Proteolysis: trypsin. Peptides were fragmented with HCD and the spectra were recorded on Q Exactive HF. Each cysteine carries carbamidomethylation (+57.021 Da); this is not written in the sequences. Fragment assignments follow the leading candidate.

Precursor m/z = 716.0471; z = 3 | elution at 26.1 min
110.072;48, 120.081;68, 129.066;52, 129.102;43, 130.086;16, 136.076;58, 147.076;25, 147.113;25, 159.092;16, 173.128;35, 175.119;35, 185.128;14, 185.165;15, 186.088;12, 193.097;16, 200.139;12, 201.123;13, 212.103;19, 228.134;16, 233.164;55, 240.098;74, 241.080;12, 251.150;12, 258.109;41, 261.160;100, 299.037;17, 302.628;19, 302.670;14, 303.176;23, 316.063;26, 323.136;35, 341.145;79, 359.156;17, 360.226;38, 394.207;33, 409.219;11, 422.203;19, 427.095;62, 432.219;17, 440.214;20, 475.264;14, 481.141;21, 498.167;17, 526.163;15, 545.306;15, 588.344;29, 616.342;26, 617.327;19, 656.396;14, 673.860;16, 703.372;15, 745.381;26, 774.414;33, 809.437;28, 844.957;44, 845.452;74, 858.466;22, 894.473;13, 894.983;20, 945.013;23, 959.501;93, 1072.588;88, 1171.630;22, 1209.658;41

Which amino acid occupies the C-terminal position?
R, that is, arginine.

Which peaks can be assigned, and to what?
y1 +R 175.119
y3 +AG 303.176
y4 +E 432.219
y5 +I 545.306
y6 +A 616.342
y7 +E 745.381
y8 +L 858.466
y10 +LT 1072.588
y11 +H 1209.658
y12²⁺ +H 673.860
y15²⁺ +GTL 809.437
y16²⁺ +A 844.957
y18²⁺ +TV 945.013
b2 +EQ 258.109
b3 +T 359.156
b2-H2O 240.098
b2-NH3 241.080
b3-H2O 341.145
b4-H2O 440.214
internal-VAG 228.134
internal-GTLH 409.219
H immonium 110.072
y16²⁺ isotope 845.452

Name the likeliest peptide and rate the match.
EQTVAGTLHHLTLEAIEAGR
Match probability: 99%

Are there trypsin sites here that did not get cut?
No, none.